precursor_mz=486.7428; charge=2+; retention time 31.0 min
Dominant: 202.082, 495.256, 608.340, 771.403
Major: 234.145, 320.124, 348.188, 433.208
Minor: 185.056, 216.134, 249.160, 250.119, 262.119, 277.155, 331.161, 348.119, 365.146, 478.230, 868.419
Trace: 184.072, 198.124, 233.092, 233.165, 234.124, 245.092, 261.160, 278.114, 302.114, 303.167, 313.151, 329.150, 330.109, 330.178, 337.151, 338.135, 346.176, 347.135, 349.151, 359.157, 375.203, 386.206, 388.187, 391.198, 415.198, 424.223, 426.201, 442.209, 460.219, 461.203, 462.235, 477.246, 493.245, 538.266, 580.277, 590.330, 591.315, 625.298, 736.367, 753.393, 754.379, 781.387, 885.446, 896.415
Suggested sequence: SNYLFNSK [0.99]
Share of listed intensity explained: 84% | Cleavages seen: 6 of 7 | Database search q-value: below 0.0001
Identified fragments:
mz,ion
184.072,b2-18
185.056,b2-17
202.082,b2
216.134,y2-18
233.165,internal LF-28
234.124,internal FN-28
234.145,y2
249.160,internal YL-28
250.119,internal NY-28
261.160,internal LF
262.119,internal FN
277.155,internal YL
278.114,internal NY
330.178,y3-18
331.161,y3-17
337.151,a3
347.135,b3-18
348.119,b3-17
348.188,y3
349.151,internal FNS
365.146,b3
375.203,internal LFN
386.206,y6^2
391.198,internal NYL
424.223,internal YLF
460.219,b4-18
461.203,b4-17
462.235,internal LFNS
477.246,y4-18
478.230,b4
495.256,y4
538.266,internal NYLF
590.330,y5-18
591.315,y5-17
608.340,y5
625.298,b5
753.393,y6-18
754.379,y6-17
771.403,y6
868.419,y7-17
885.446,y7

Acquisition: Source organism: Thermochaetoides thermophila. Digestion protease: trypsin. Which instrument and fragmentation? Orbitrap Fusion Lumos and HCD.